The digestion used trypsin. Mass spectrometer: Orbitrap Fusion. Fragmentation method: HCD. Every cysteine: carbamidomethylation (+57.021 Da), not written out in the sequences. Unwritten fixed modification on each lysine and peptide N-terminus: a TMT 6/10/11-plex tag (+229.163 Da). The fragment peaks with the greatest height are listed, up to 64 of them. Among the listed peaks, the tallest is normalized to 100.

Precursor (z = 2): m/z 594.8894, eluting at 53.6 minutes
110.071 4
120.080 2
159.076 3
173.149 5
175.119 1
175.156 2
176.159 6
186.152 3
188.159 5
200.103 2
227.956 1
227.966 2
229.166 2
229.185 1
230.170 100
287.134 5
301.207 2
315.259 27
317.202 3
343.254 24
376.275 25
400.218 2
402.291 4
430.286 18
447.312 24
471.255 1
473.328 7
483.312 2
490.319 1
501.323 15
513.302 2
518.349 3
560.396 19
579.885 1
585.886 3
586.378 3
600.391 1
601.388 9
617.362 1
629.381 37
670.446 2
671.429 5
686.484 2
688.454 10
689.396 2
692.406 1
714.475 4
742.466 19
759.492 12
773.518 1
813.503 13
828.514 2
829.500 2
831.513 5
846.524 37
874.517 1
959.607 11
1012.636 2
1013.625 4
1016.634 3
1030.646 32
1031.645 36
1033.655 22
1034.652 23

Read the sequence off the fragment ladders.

The precursor appears at m/z 594.8894 with charge 2+; its neutral mass is 1187.764 Da.

Starting from water plus a proton (19.018), the y series reads from the C-terminus:
y1 376.275: +357.257 = K(+229.16)
y2 447.312: +71.037 = A
y3 560.396: +113.084 = L/I
y4 688.454: +128.058 = Q
y5 759.492: +71.038 = A
y6 846.524: +87.032 = S
The whole peptide (MH+) lies 342.25 above the last y ion, matching L/I with the terminal +229.16

Start at 1.007 (a proton) and follow the b series from the N-terminus:
b1 343.254: +342.247 = L/I with the terminal +229.16
b2 430.286: +87.032 = S
b3 501.323: +71.037 = A
b4 629.381: +128.058 = Q
b5 742.466: +113.085 = L/I
b6 813.503: +71.037 = A
From: last b ion; to: whole peptide (MH+ - H2O); difference: 357.26 = K(+229.16)

The matched sequence, ISAQLAK, has a theoretical mass of 1187.764 Da. These steps cannot tell L from I.

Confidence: 99%
Labelled peaks:
mz,ion
159.076,internal SA
200.103,internal AQ
230.170,whole tag
287.134,internal SAQ
315.259,a1
343.254,b1
376.275,y1
400.218,internal SAQL
402.291,a2
430.286,b2
447.312,y2
473.328,a3
483.312,b3-H2O
501.323,b3
560.396,y3
585.886,parent-H2O^2
586.378,parent-NH3^2
601.388,a4
629.381,b4
670.446,y4-H2O
671.429,y4-NH3
688.454,y4
714.475,a5
742.466,b5
759.492,y5
813.503,b6
828.514,y6-H2O
829.500,y6-NH3
846.524,y6